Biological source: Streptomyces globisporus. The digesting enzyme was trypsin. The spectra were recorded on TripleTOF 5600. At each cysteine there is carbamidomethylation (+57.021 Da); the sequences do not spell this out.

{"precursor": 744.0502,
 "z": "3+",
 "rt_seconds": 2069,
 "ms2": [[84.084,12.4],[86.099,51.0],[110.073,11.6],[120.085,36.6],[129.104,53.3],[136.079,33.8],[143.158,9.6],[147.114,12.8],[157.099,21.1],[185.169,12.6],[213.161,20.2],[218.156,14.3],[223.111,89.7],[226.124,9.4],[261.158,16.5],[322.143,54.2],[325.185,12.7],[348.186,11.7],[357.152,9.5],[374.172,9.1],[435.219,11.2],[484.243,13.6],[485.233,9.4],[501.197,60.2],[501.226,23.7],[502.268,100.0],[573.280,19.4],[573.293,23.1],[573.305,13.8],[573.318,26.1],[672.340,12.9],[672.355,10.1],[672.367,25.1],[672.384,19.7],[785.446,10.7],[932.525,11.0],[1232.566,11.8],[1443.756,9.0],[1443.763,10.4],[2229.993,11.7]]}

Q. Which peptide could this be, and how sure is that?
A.
- SYALLDENKYTFIVAPGSNK (firm, 99%)

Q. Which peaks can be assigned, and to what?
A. 86.099 [immonium L/I], 129.104 [y1-18], 136.079 [immonium Y], 147.114 [y1], 213.161 [internal-IV], 223.111 [a2], 261.158 [y2], 322.143 [b3], 348.186 [y3], 435.219 [b4], 484.243 [y5-18], 485.233 [y5-17], 502.268 [y5], 573.305 [y6], 672.367 [y7], 785.446 [y8], 932.525 [y9]

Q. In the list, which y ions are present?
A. y1, y2, y3, y5, y6, y7, y8 and y9.

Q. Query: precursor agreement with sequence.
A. The m/z calculates to 744.0512, so the error is -1.3 ppm.

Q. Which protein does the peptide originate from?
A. Large ribosomal subunit protein uL23 (rplW, A0A2U8NMS3), residues 27 to 46.